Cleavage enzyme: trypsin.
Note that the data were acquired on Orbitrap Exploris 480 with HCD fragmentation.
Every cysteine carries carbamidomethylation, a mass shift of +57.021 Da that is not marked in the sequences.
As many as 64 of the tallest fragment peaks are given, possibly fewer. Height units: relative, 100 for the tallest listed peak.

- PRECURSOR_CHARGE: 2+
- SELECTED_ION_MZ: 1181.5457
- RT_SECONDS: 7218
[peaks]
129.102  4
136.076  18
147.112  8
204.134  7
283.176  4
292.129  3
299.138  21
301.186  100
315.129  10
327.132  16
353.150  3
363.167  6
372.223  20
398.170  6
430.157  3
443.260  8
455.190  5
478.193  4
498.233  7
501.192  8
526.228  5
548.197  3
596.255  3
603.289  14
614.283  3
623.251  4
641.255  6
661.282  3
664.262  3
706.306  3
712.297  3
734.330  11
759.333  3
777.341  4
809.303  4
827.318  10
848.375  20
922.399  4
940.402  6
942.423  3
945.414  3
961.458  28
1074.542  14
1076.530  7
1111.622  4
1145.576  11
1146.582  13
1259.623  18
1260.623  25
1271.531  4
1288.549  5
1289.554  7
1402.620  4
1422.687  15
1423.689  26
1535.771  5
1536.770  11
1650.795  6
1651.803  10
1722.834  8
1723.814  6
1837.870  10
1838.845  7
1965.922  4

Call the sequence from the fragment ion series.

For the precursor at m/z 1181.5457 in charge state 2+, the neutral mass is 2361.077 Da.

The y series is read from the C-terminus and starts from water plus a proton (19.018):
y1 147.112: +128.094 = K
y2 204.134: +57.022 = G
y3 301.186: +97.052 = P
y4 372.223: +71.037 = A
y5 443.260: +71.037 = A
y6 603.289: +160.029 = C(+57.02)
y7 734.330: +131.041 = M
y8 848.375: +114.045 = N
y9 961.458: +113.083 = L/I
y10 1074.542: +113.084 = L/I
y11 1145.576: +71.034 = A
y12 1259.623: +114.047 = N
y13 1422.687: +163.064 = Y
y14 1535.771: +113.084 = L/I
y15 1650.795: +115.024 = D
Remainder from the last y ion to MH+: 711.29 = a stretch that the mass alone does not identify

b ladder, read from the N-terminal end, beginning with a proton (1.007):
b2 327.132: +326.125 = perhaps Y + Y
b3 398.170: +71.038 = A
b4 455.190: +57.020 = G
b5 526.228: +71.038 = A
b6 641.255: +115.027 = D
b7 712.297: +71.042 = A
b8 827.318: +115.021 = D
b9 940.402: +113.084 = L/I
b 1288.549: +348.147 = a stretch that the mass alone does not identify

These singly charged ions give only part of the sequence: [326.125 Da]AGADADLYNALLNMCAAPGK. I and L are not distinguished.

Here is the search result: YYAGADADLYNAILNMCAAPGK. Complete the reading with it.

326.125 Da is YY, whose residues add up to 326.127.
Total: 2361.077 Da calculated, 2361.077 Da from the precursor.

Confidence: confident, 99%
Marked peaks:
ion	m/z
y1-H2O+	129.10
imm Y	136.08
y1+	147.11
y2+	204.13
y3-H2O+	283.18
int. YAG	292.13
a2+	299.14
y3+	301.19
int. AGAD	315.13
b2+	327.13
int. YAGA	363.17
y4+	372.22
b3+	398.17
y5+	443.26
b4+	455.19
a5+	498.23
b5+	526.23
y6+	603.29
b6-H2O+	623.25
b6+	641.26
b7+	712.30
y7+	734.33
b8-H2O+	809.30
b8+	827.32
y8+	848.38
b9-H2O+	922.40
b9+	940.40
y9+	961.46
y10+	1074.54
y11+	1145.58
y11+ 13C	1146.58
y12+	1259.62
y12+ 13C	1260.62
b12+	1288.55
b12+ 13C	1289.55
y13+	1422.69
y14+	1535.77
y15+	1650.80
y15+ 13C	1651.80